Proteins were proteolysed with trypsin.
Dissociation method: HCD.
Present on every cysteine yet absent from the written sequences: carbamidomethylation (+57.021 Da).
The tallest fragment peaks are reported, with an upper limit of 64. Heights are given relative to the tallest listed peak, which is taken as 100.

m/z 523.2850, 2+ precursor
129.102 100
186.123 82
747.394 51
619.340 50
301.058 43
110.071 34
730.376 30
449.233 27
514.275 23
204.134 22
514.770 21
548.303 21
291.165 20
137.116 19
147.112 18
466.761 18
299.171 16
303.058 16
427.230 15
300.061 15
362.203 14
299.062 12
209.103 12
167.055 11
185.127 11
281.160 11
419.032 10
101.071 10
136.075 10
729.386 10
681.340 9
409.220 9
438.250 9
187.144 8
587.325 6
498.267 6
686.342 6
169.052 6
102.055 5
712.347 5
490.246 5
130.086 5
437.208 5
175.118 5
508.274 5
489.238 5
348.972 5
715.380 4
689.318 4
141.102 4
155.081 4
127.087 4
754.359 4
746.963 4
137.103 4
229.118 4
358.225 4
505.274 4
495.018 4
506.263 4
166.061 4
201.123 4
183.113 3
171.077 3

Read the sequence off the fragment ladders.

Given a precursor m/z of 523.2850 and a charge of 2+, the neutral mass equals 1044.555 Da.

y series | from C-terminus | start H2O + H+ (19.018):
y1 147.112: +128.094 = K
y2 204.134: +57.022 = G
y3 291.165: +87.031 = S
y4 362.203: +71.038 = A
y5 449.233: +87.030 = S
y6 548.303: +99.070 = V
y7 619.340: +71.037 = A
y8 747.394: +128.054 = Q
Taking the last y ion from MH+ leaves 298.17 = residues not identified by this step

Reading from the N-terminal end, the b series starts at a proton (1.007):
b 171.077: +170.070 = residues not identified by this step
b 299.171: +128.094 = K
b 427.230: +128.059 = Q
b 498.267: +71.037 = A

That gives <gap 170.070>KQAVSASGK; these steps do not settle the rest.

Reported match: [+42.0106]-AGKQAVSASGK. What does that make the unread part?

Gap 170.070 -> [+42.0106]-AG (170.069)
The peptide's calculated mass is 1044.556 Da.

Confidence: 0.99
Peaks accounted for:
101.071,immonium Q
129.102,y1-18
130.086,y1-17
147.112,y1
171.077,b2
186.123,y2-18
204.134,y2
281.160,b3-18
291.165,y3
299.171,b3
362.203,y4
409.220,b4-18
427.230,b4
438.250,y9(2+)
449.233,y5
466.761,y10(2+)
498.267,b5
514.275,prec-18(2+)
514.770,prec-17(2+)
548.303,y6
619.340,y7
729.386,y8-18
730.376,y8-17
747.394,y8